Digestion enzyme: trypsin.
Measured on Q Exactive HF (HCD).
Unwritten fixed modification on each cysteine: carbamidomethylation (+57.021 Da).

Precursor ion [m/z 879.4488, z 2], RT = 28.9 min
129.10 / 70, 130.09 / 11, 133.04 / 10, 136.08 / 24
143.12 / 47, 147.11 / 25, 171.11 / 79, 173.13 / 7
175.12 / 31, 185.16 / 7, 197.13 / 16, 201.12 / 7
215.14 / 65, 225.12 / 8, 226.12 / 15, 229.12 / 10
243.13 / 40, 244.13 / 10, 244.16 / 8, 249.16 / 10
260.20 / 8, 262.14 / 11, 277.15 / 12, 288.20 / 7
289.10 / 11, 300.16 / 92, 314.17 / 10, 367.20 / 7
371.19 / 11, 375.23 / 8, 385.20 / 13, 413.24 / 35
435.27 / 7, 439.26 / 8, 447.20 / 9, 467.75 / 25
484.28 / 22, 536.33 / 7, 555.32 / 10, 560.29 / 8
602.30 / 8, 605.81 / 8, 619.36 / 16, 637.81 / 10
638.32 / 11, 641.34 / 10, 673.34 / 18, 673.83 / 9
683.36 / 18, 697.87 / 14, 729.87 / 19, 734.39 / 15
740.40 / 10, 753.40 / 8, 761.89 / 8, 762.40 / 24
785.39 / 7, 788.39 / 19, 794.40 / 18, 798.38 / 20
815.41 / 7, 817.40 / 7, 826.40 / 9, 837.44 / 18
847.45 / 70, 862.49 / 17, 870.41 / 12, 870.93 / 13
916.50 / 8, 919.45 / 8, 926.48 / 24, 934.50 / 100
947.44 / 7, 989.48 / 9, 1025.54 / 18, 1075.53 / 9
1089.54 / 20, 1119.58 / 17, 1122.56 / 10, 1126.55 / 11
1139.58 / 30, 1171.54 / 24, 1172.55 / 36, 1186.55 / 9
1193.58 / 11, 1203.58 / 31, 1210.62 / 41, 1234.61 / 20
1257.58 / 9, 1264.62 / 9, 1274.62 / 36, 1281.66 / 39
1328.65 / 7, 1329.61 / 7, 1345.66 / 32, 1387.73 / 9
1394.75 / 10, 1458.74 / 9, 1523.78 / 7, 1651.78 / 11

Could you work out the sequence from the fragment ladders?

Taking the precursor at m/z 879.4488 with its charge of 2+, we get a neutral mass of 1756.883 Da.

y series from the C-terminal end, starting value H2O + H+ (19.018):
y1 175.12: +156.10 = R
y2 288.20: +113.08 = L/I
y3 435.27: +147.07 = F
y4 536.33: +101.06 = T
y5 683.36: +147.03 = M(+15.99)
y6 798.38: +115.02 = D
y7 926.48: +128.10 = K
y8 1089.54: +163.06 = Y
y9 1203.58: +114.04 = N
y10 1274.62: +71.04 = A
y11 1345.66: +71.04 = A
y12 1458.74: +113.08 = L/I
Mass difference, last y ion to MH+: 299.15 = tentatively L/I + W, order unknown

b fragments, read from the N-terminus, starting with one proton (1.007):
b2 171.11: +170.10 = tentatively A + V, or G + L/I, order unknown
b3 300.16: +129.05 = E
b4 413.24: +113.08 = L/I
b5 484.28: +71.04 = A
b6 555.32: +71.04 = A

Together the steps give [170.10 Da]ELAANYKDM[+15.9949]TFLR, with each open stretch written as its mass. L is written for L/I.

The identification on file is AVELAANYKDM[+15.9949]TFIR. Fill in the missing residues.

The gap of 170.10 is AV, calculated 170.106.
Calculated mass 1756.882 Da; observed 1756.883 Da.

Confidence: 0.99
Peak labels:
136.08	immonium Y
143.12	a2
171.11	b2
175.12	y1
288.20	y2
300.16	b3
314.17	internal-ELA
413.24	b4
435.27	y3
484.28	b5
536.33	y4
555.32	b6
602.30	y9++
605.81	y10-CH4SO++
637.81	y10++
638.32	y10++ isotope
641.34	y11-CH4SO++
673.34	y11++
683.36	y5
697.87	y12-CH4SO++
729.87	y12++
734.39	y6-CH4SO
762.40	y13-CH4SO++
785.39	y13-H2O++
794.40	y13++
798.38	y6
847.45	p-CH4SO++
870.93	p-NH3++
926.48	y7
1025.54	y8-CH4SO
1089.54	y8
1139.58	y9-CH4SO
1186.55	y9-NH3
1203.58	y9
1210.62	y10-CH4SO
1257.58	y10-NH3
1274.62	y10
1281.66	y11-CH4SO
1345.66	y11
1394.75	y12-CH4SO
1458.74	y12
1523.78	y13-CH4SO